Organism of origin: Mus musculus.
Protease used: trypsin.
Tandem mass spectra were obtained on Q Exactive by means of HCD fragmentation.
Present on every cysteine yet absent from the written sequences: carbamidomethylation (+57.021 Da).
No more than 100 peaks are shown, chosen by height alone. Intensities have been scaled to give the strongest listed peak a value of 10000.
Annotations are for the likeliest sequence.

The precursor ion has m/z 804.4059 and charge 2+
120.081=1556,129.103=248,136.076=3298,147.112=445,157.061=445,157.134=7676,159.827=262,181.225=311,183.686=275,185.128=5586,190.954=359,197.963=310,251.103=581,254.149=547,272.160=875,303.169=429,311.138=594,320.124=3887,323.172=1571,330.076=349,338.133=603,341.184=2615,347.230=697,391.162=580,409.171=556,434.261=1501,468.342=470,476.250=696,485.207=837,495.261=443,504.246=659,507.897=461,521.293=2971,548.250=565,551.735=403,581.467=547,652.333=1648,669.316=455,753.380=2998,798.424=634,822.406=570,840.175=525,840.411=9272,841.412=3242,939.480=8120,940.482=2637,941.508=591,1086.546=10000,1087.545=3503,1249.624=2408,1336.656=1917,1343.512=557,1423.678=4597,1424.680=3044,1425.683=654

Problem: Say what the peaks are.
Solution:
* 147.11 = y1
* 347.23 = y3
* 434.26 = y4
* 521.29 = y5
* 652.33 = y6
* 753.38 = y7
* 840.41 = y8
* 939.48 = y9
* 1086.55 = y10
* 1249.62 = y11
* 1336.66 = y12
* 1423.68 = y13
* 185.13 = b2
* 272.16 = b3
* 669.32 = b6
* 129.10 = y1-18
* 822.41 = y8-18
* 254.15 = b3-18
* 341.18 = b4-18
* 504.25 = b5-18
* 157.13 = a2
* 251.10 = internal SY
* 311.14 = internal YF
* 320.12 = internal SSY-18
* 338.13 = internal SSY
* 120.08 = imm. F
* 136.08 = imm. Y
* 841.41 = y8 13C
* 940.48 = y9 13C
* 1087.55 = y10 13C
* 1424.68 = y13 13C
* 1425.68 = y13 13C2

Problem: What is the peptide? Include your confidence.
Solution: AISSYFVSTMSSSIK [99%]

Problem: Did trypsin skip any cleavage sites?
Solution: It has none.

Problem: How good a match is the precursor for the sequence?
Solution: Calc. m/z 804.4029, error +3.7 ppm.

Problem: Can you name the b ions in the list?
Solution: b2, b3 and b6.